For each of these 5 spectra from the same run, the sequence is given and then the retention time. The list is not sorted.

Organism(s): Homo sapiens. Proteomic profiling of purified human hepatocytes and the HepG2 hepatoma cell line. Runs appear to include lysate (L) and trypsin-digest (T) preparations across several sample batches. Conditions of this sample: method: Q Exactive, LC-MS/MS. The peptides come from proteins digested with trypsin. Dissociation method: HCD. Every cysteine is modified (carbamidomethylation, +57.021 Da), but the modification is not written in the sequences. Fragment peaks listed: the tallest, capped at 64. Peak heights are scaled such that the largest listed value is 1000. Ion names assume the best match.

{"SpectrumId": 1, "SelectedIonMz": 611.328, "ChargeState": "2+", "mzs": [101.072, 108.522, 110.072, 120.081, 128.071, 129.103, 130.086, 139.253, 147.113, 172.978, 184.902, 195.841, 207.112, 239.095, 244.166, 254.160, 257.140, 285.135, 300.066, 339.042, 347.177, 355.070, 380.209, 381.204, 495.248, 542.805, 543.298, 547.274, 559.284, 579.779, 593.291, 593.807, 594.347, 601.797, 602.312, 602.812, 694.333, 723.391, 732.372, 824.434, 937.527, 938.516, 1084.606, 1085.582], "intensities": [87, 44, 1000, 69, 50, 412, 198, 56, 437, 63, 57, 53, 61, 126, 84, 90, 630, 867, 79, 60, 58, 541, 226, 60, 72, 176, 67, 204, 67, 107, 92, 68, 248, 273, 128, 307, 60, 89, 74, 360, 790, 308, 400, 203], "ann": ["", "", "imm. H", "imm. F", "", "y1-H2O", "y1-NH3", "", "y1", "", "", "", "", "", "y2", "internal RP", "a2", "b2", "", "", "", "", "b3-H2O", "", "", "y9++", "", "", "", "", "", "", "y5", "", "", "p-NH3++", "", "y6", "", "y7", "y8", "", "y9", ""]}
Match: HFLTEGHRPK
Est. probability: 99%
Other possibilities: none
Elution time: 42.1 minutes

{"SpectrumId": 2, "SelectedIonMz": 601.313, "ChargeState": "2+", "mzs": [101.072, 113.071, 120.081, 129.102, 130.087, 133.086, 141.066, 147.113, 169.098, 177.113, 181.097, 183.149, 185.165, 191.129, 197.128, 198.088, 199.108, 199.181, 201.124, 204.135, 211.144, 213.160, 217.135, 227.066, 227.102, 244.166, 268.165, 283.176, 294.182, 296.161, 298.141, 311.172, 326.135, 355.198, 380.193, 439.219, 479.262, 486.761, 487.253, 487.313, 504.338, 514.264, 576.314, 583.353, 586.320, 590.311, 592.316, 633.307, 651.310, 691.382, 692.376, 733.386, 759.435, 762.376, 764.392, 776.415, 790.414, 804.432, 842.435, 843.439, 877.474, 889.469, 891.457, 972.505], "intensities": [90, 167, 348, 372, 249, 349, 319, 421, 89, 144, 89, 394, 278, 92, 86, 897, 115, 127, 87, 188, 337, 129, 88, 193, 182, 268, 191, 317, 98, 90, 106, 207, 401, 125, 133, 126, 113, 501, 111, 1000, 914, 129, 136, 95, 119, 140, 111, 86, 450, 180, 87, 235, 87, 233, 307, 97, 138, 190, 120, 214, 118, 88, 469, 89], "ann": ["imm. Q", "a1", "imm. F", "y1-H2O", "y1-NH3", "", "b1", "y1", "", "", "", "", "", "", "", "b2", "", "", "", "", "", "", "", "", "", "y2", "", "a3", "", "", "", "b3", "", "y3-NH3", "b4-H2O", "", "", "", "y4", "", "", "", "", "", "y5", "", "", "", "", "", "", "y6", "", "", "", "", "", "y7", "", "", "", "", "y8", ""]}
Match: [Carbamyl]-PGLSAFVDQPK
Est. probability: 99%
Other possibilities: none
Elution time: 154.5 minutes

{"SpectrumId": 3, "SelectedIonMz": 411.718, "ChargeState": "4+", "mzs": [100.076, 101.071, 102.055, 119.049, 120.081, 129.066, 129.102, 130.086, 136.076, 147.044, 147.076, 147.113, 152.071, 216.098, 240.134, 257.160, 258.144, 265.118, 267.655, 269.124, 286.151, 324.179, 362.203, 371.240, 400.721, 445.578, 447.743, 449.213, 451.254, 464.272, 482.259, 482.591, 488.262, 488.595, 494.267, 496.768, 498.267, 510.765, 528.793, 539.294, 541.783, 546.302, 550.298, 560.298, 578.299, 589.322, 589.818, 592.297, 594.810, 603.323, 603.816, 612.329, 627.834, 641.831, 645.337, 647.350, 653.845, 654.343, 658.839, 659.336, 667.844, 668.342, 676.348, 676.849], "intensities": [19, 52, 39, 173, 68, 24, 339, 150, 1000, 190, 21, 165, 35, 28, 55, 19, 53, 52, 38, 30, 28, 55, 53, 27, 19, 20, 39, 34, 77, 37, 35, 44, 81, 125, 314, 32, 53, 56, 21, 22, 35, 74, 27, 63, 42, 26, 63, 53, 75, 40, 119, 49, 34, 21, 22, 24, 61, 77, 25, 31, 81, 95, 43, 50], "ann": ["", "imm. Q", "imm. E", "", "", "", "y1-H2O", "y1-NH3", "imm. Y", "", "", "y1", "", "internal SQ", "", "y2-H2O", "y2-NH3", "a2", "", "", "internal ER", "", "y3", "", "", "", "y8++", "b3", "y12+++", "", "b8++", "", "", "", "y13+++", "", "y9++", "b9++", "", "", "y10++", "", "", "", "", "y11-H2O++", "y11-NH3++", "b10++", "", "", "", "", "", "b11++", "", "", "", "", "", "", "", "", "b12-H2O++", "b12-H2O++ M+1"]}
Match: YERLSTGRGYVSQK
Est. probability: 99%
Other possibilities: none
Elution time: 54.4 minutes

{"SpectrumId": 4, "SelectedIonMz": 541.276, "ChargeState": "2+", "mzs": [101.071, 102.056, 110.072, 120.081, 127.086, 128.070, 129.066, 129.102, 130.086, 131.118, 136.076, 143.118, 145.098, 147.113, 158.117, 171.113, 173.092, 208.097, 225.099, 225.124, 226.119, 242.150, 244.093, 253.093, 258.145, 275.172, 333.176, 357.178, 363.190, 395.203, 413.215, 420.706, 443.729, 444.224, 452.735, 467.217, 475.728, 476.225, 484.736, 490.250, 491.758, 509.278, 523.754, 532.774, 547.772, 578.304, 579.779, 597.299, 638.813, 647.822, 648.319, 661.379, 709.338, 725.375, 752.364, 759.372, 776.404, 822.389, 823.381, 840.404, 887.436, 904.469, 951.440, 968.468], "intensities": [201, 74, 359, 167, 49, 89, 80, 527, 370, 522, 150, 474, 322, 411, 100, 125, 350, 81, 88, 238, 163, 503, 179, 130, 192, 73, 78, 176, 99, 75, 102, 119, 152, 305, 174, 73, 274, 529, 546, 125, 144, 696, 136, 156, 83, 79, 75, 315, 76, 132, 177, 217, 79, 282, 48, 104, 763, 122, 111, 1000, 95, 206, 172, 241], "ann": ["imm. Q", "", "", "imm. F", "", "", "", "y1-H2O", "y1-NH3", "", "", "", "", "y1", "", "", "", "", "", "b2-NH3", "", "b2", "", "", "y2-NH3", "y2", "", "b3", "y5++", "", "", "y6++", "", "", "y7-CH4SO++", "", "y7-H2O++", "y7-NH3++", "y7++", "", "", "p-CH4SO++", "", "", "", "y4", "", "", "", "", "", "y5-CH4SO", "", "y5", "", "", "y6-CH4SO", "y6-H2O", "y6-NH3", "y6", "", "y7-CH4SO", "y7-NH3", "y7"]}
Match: IQDFM[Oxidation]RQK
Est. probability: 99%
Other possibilities: none
Elution time: 43.4 minutes

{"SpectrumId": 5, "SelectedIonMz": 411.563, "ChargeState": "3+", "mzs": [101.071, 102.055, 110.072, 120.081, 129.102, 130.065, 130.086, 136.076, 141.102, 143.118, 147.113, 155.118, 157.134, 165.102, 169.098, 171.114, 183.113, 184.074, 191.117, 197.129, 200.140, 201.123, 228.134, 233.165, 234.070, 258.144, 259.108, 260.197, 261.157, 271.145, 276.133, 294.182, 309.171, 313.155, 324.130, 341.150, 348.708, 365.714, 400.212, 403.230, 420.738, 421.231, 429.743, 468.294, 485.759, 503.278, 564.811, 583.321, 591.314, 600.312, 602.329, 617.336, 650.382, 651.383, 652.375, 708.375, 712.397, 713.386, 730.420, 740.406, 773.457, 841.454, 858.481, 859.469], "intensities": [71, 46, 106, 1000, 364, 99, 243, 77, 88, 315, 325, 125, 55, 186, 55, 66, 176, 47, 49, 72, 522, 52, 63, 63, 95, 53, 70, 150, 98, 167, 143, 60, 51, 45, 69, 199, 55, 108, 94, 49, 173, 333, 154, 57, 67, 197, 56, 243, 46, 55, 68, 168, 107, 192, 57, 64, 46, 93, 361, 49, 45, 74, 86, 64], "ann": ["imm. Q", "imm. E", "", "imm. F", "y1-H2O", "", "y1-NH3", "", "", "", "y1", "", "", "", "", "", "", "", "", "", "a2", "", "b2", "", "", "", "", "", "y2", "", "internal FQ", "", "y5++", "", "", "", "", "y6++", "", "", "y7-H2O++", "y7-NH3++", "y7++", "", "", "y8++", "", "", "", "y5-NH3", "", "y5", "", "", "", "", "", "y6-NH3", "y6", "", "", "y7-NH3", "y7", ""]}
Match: NLFQLARENK
Est. probability: 99%
Other possibilities: none
Elution time: 91.2 minutes